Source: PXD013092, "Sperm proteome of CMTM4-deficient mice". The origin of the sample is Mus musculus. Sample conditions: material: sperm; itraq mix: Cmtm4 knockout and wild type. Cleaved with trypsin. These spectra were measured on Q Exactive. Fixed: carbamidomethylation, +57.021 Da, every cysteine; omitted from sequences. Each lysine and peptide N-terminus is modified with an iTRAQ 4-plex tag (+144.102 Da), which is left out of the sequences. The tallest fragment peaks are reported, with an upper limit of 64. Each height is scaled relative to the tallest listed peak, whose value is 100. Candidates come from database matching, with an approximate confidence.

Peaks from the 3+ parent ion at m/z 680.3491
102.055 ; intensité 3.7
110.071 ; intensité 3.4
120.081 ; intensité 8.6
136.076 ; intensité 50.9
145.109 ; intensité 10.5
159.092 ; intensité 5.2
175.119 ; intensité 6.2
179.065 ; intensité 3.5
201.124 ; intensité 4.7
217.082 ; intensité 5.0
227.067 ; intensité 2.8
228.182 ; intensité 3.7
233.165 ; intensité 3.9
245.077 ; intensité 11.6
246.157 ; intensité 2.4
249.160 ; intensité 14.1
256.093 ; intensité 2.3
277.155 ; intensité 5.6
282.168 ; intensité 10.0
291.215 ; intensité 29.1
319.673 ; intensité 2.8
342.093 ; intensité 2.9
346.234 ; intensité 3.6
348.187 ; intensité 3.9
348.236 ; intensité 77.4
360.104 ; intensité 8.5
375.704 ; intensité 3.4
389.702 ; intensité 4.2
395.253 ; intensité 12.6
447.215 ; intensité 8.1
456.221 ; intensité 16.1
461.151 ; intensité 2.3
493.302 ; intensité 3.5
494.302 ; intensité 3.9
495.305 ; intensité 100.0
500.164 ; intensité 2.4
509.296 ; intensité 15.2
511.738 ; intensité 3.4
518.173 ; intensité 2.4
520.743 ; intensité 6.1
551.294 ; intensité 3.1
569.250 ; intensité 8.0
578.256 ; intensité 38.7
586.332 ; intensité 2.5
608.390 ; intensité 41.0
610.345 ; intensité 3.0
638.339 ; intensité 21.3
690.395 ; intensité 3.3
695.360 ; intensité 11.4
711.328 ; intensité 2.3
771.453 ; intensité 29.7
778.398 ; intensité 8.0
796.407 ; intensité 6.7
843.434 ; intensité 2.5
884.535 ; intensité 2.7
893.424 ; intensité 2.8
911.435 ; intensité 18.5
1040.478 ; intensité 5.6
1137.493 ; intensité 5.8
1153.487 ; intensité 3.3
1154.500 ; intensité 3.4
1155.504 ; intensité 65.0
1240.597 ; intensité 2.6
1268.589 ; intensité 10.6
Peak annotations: 291.215 y1 +K, 348.236 y2 +G, 495.305 y3 +F, 608.390 y4 +L, 771.453 y5 +Y, 884.535 y6 +I, 282.168 b1 +H, 395.253 b2 +L, 509.296 b3 +N, 638.339 b4 +E, 319.673 b4++, 695.360 b5 +G, 348.187 b5++, 796.407 b6 +T, 911.435 b7 +D, 456.221 b7++, 1040.478 b8 +E, 520.743 b8++, 1155.504 b9 +D, 578.256 b9++, 1268.589 b10 +I, 778.398 b6-H2O, 389.702 b6-H2O++, 893.424 b7-H2O, 447.215 b7-H2O++, 511.738 b8-H2O++, 1137.493 b9-H2O, 569.250 b9-H2O++, 610.345 a4, 1240.597 a10, 217.082 internal TD, 227.067 internal DE-H2O, 245.077 internal DE, 249.160 internal IY-CO, 277.155 internal IY, 342.093 internal DED-H2O, 360.104 internal DED, 461.151 internal TDED, 102.055 immonium E, 110.071 immonium H, 120.081 immonium F, 136.076 immonium Y, 145.109 cleaved tag
Top candidate: HLNEGTDEDIYLFGK
Estimated confidence: firm
Formula: C86[13C]6H139N21[15N]2O29
Monoisotopic mass: 2038.0251 Da
Precursor error: +0.2 ppm
Organism: Mus musculus